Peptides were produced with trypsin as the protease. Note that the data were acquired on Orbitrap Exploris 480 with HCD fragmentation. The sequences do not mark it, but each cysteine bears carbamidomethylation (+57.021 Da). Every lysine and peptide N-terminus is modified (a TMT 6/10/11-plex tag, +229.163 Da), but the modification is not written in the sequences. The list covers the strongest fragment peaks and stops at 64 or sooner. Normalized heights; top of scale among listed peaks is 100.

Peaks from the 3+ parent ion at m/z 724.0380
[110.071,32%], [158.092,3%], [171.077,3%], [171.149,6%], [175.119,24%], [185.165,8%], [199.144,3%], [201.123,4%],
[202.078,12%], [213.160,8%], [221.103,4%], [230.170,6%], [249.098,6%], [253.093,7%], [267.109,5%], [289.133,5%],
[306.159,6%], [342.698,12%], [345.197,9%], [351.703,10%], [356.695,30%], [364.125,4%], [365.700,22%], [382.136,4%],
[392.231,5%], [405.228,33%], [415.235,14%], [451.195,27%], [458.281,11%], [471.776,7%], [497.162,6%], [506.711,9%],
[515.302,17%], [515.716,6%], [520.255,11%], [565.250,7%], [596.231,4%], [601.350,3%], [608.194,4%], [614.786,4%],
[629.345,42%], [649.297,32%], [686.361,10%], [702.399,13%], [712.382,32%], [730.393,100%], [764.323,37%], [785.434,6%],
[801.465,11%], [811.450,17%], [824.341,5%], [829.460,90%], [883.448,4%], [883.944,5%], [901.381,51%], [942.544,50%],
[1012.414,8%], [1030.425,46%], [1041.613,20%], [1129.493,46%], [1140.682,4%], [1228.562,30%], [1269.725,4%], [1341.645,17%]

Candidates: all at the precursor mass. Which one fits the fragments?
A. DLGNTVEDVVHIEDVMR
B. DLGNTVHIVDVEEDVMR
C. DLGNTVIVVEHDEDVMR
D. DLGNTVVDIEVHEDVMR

DLGNTVIVVEHDEDVMR (C).

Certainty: confident
Matched peaks: 110.07 = imm. H, 158.09 = y1-NH3, 171.15 = int. VV-CO, 175.12 = y1, 185.17 = int. VI-CO, 199.14 = int. VV, 201.12 = int. TV, 213.16 = int. VI, 230.17 = cleaved tag, 249.10 = int. EH-H2O, 253.09 = int. HD, 267.11 = int. EH, 289.13 = y2-NH3, 306.16 = y2, 345.20 = b1, 364.13 = int. EHD-H2O, 382.14 = int. EHD, 405.23 = y3, 451.20 = y7^2+, 458.28 = b2, 497.16 = int. HDED, 506.71 = y8-H2O^2+, 515.30 = b3, 515.72 = y8^2+, 520.26 = y4, 565.25 = y9^2+, 601.35 = a4, 614.79 = y10^2+, 629.35 = b4, 649.30 = y5, 702.40 = a5, 712.38 = b5-H2O, 730.39 = b5, 764.32 = y6, 801.47 = a6, 811.45 = b6-H2O, 829.46 = b6, 883.45 = b14^2+, 883.94 = b14^2+ M+1, 901.38 = y7, 942.54 = b7, 1012.41 = y8-H2O, 1030.43 = y8, 1041.61 = b8, 1129.49 = y9, 1140.68 = b9, 1228.56 = y10, 1269.73 = b10, 1341.65 = y11